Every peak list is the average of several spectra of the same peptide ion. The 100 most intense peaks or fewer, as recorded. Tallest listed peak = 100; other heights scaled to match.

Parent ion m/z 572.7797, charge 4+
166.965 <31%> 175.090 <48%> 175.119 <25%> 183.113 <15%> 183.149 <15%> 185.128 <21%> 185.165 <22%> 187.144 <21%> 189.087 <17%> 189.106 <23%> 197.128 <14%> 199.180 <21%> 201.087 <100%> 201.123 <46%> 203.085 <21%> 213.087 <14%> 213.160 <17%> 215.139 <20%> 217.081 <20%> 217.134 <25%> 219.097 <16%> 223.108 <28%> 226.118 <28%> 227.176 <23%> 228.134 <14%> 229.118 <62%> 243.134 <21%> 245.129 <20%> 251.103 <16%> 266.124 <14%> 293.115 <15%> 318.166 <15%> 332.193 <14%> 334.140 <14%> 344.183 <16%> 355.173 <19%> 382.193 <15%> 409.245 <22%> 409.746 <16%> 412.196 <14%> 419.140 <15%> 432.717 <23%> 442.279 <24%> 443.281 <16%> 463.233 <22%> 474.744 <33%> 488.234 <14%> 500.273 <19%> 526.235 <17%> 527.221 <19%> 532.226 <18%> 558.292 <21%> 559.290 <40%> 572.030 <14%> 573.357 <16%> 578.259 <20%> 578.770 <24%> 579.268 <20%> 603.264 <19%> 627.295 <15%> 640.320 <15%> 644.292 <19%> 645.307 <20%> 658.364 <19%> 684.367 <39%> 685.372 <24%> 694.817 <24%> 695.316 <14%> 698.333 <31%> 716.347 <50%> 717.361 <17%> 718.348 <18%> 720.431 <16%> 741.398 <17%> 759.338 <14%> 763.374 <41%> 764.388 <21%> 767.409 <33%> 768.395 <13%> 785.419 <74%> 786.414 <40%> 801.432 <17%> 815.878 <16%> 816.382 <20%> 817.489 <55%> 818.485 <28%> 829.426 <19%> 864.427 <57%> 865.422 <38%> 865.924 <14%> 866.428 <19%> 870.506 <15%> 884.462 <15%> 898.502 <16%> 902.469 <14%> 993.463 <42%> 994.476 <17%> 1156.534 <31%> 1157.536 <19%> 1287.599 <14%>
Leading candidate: VCLDKVIETMYETGKDMNAK, probability 0.99
Monoisotopic mass: 2287.0898 Da | Cleavages seen: 13 of 19 | Organism: Escherichia coli | Order not fixed by the main ion series: V1-C2, L3-K5, G14-K15, N18-K20
Assignments: 175.090: a(2); 201.123: y(2)-NH3; 203.085: b(2); 332.193: y(3); 344.183: int. IET; 382.193: y(7) 2+; 432.717: y(8) 2+; 463.233: y(4); 488.234: y(9)-H2O 2+; 559.290: b(5); 578.259: y(5); 578.770: y(10) 2+; 579.268: y(10) 2+ isotope; 644.292: y(11) 2+; 658.364: b(6); 694.817: y(12) 2+; 695.316: y(12) 2+ isotope; 759.338: y(13) 2+; 763.374: y(7); 764.388: y(7) isotope; 815.878: y(14) 2+; 816.382: y(14) 2+ isotope; 864.427: y(8); 865.422: y(8) isotope; 866.428: y(8) 2nd isotope; 993.463: y(9); 994.476: y(9) isotope; 1156.534: y(10); 1157.536: y(10) isotope

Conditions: Material from Escherichia coli was analysed. Fragmentation was carried out by HCD.